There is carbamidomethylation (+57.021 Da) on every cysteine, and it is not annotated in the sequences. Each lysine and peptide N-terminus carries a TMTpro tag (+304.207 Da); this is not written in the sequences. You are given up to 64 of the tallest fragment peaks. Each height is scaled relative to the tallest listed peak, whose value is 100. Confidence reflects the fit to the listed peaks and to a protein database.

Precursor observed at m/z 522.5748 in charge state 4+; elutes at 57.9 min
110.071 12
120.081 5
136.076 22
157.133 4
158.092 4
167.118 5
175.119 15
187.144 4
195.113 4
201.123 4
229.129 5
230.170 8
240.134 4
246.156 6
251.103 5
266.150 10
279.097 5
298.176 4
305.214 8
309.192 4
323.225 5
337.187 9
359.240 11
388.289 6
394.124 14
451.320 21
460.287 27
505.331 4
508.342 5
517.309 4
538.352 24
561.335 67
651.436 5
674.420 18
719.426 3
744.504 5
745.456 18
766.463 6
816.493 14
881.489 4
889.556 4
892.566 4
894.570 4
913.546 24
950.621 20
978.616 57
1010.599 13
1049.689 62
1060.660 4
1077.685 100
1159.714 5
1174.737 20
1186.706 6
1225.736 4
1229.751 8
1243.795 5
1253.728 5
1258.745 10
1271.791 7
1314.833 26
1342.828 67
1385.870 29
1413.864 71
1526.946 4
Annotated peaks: y1 175.119; y2 246.156; y3 359.240; y4 460.287; y5 561.335; y6 674.420; y7 745.456; y8 816.493; y9 913.546; y10 1010.599; b4 744.504; b6 978.616; b7 1077.685; b8 1174.737; b9 1271.791; b10 1342.828; b11 1413.864; b12 1526.946; y1-17 158.092; y2-17 229.129; b7-17 1060.660; a6 950.621; a7 1049.689; a9 1243.795; a10 1314.833; a11 1385.870; int. PP-28 167.118; int. PP 195.113; int. PAA 240.134; int. PPA 266.150; int. PPAA 337.187; H immonium 110.071; cleaved tag 305.214
ID: GLLRPHVPPAAITTLAR [99%]
Mods: only the fixed ones
Theoretical neutral mass: 2086.2700 Da
Precursor error: +0.1 ppm
Backbone bonds with an ion: 12 of 16
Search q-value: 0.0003

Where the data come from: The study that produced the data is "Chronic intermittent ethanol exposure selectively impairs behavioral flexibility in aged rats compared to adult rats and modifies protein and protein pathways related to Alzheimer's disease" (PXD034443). Sample species: Rattus norvegicus. Proteolysis was carried out with trypsin. Instrument: Q Exactive HF.